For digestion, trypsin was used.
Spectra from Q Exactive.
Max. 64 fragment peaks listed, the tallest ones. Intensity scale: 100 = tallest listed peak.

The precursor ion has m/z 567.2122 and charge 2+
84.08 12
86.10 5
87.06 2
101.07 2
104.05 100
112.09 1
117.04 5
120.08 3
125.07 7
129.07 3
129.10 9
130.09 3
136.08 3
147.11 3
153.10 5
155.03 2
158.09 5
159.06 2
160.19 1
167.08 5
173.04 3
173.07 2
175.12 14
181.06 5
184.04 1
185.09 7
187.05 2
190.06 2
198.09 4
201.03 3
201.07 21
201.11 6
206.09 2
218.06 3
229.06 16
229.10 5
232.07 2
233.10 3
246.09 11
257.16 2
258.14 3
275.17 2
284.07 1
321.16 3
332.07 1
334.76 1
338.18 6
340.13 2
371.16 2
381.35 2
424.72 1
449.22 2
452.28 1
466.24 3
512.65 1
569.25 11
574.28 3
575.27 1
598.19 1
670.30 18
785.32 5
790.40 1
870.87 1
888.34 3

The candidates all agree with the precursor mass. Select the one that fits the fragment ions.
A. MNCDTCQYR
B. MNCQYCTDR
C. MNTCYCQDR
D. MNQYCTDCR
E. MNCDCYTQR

Answer A: MNCDTCQYR.

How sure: 0.99
Ions assigned: immonium M at 104.05, y5 at 670.30, b2-NH3 at 229.06, y1 at 175.12, b2 at 246.09, y4 at 569.25, y2 at 338.18, y6 at 785.32, y1-NH3 at 158.09, immonium Y at 136.08, y3 at 466.24, int(NC) at 218.06, y2-NH3 at 321.16, y7 at 888.34, int(NC-CO) at 190.06, immonium N at 87.06, immonium Q at 101.07, y3-NH3 at 449.22, int(CQ) at 232.07, b3-NH3 at 332.07, immonium R-NH3 at 112.09